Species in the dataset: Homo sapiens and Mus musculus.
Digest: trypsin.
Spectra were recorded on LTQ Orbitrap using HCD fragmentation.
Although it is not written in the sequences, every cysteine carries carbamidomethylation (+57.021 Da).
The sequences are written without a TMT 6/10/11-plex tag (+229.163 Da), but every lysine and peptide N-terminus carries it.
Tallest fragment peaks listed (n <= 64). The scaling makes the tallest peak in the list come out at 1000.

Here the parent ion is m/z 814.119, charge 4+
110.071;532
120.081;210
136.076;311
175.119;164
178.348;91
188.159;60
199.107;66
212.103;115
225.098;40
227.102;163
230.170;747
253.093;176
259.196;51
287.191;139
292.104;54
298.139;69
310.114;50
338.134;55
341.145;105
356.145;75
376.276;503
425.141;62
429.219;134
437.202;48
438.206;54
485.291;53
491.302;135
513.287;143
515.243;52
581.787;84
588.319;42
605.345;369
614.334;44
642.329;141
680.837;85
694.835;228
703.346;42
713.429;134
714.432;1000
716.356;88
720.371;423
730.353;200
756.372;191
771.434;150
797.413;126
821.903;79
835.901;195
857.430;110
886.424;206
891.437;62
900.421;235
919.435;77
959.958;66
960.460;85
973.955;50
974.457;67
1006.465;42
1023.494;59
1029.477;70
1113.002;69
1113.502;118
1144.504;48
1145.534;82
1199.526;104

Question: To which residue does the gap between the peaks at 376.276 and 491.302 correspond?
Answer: Measured gap 115.026 versus residue mass 115.027: a match to aspartate (D).

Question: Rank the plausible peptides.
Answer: GPEENYSRPEAPNEFYDGDHDNDK (almost certain)

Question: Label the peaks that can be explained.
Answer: 230.170 = cleaved tag; 110.071 = Imm-H; 376.276 = y1; 720.371 = y4; 605.345 = y3; 136.076 = Imm-Y; 900.421 = b14 2+; 694.835 = b10 2+; 120.081 = Imm-F; 730.353 = b11 2+; 835.901 = b13 2+; 756.372 = b5; 253.093 = DH internal; 227.102 = PE internal; 513.287 = b3; 642.329 = b4; 287.191 = b1; 491.302 = y2; 429.219 = y5 2+; 1113.502 = b17 2+ isotope; 212.103 = PN internal; 857.430 = y5; 341.145 = PNE internal; 581.787 = b8 2+; 1145.534 = b8-NH3; 919.435 = b6; 356.145 = PEE internal; 1029.477 = y7; 298.139 = PEA internal; 1113.002 = b17 2+; 974.457 = b15 2+ isotope; 199.107 = PE-CO internal; 425.141 = DGDH internal; 891.437 = a6; 338.134 = PEE-H2O internal; 485.291 = a3; 515.243 = y7 2+; 259.196 = a1; 310.114 = GDH internal; 973.955 = b15 2+; 1144.504 = y8; 614.334 = a4; 1006.465 = b7; 588.319 = y3-NH3; 703.346 = y4-NH3; 225.098 = DH-CO internal

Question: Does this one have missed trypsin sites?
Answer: None.

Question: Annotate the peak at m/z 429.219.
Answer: The peak at m/z 429.219 is y5 2+: the last 5 residues (HDNDK), charge 2+.

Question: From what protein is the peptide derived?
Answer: Histone deacetylase 3 (HDAC3, O15379, Homo sapiens), residues 399 to 422; number of other genes with the same peptide: 1.

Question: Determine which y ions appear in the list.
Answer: y1, y2, y3, y4, y5, y7 and y8.